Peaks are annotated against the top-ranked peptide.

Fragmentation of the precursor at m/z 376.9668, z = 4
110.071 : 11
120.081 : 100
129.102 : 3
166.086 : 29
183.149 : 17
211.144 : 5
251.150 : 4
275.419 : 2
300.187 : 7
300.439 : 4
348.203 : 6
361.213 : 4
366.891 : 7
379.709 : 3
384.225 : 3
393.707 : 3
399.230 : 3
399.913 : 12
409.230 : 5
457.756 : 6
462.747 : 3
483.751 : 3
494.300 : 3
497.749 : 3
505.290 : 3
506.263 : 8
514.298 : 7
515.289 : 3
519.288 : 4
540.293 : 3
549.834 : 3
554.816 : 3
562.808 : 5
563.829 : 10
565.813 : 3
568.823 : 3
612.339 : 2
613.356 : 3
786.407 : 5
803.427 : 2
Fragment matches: {"y1": 166.086, "b2": 211.144, "b3": 348.203, "b7": 786.407, "b7²⁺": 393.707, "b8²⁺": 457.756, "b9²⁺": 514.298, "b10²⁺": 563.829, "b9-H2O²⁺": 505.290, "a2": 183.149, "int LH": 251.150, "imm. H": 110.071, "imm. F": 120.081}
Top hit: PLHMGLHKLVVNF
Probability correct: 99%
Chemical formula: C71H113N19O15S
Precursor error: -0.2 ppm
Backbone bonds with an ion: 7 of 12
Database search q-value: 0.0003
Organism: Homo sapiens
Precursor neutral mass: 1503.838 Da
Residues the ladder does not order: P1-L2, M4-H7, V11-N12

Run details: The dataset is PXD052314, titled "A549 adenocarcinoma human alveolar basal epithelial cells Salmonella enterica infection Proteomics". Species listed for the study: Escherichia coli and Homo sapiens. No protease was used to prepare these peptides. How were the spectra acquired? On Orbitrap Exploris 480, using HCD.